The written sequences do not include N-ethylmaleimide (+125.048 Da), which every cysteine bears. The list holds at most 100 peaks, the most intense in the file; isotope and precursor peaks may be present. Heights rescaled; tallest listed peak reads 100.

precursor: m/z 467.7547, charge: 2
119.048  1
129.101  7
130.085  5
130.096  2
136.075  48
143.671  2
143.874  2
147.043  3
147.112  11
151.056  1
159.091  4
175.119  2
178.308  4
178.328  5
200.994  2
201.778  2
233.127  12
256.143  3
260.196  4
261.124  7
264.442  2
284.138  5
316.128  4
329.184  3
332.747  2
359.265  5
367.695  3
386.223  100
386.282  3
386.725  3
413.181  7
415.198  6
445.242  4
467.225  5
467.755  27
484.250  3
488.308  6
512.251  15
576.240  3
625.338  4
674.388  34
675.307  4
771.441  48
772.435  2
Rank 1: YPWEVIK
Assignment confidence: very high
Chemical formula: C47H67N9O11
Theoretical neutral mass: 933.4960 Da
Backbone bonds with an ion: 6 of 6
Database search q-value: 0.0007
Residues whose order the peaks leave open: none
Peak identities: y1 (147.112), y2 (260.196), y3 (359.265), y4 (488.308), y5 (674.388), y6 (771.441), y6++ (386.223), b2 (261.124), b4 (576.240), b5 (675.307), y1-H2O (129.101), y1-NH3 (130.085), y5-NH3++ (329.184), a2 (233.127), precursor++ (467.755), PW-CO internal (256.143), PW internal (284.138), WE internal (316.128), PWE internal (413.181), WEV internal (415.198), PWEV internal (512.251), PWEVI internal (625.338), immonium Y (136.075), immonium W (159.091), y6++ isotope (386.725)

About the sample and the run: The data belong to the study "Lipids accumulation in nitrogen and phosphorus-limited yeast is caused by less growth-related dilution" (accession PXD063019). Organisms in this study: Yarrowia lipolytica and Rhodotorula toruloides. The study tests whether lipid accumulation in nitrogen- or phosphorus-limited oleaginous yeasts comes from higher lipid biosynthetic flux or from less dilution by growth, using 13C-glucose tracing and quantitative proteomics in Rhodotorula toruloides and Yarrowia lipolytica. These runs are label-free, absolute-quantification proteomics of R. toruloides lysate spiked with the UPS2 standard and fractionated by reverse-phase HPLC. Sample conditions: strain: IFO0880; material: cells; method: label-free data-dependent acquisition, Orbitrap Fusion Lumos. Peptides were generated by digestion with trypsin. The experiment used HCD for fragmentation.